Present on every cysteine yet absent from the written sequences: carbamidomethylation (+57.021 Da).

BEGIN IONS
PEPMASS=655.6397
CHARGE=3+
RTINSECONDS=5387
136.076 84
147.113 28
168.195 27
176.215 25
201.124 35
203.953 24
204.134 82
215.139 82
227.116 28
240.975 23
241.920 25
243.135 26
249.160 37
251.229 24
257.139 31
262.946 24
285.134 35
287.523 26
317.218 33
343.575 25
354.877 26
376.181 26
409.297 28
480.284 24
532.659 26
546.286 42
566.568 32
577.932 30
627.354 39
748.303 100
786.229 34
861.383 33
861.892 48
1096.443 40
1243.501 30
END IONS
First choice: LEGCYTRDEVDFYLGK 90%
PTMs: only the fixed ones | Formula: C87H129N21O29S | Monoisotopic mass: 1963.8986 Da | Precursor error: -0.7 ppm | Source protein: Large ribosomal subunit protein eL33 (RPL35A, A0A671THL9) | Stretches of unproven order: L1-E2, G3-D11
Ions assigned: y1 = 147.113; y2 = 204.134; y3 = 317.218; y4 = 480.284; y5 = 627.354; y14^2 = 861.892; b2 = 243.135; a2 = 215.139; imm. Y = 136.076

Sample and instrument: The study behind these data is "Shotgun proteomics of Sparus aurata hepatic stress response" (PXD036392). The sample is from Sparus aurata. Sample details: material: liver; trial: net handling; time: 45 days. enzyme=trypsin. Instrument: Q Exactive.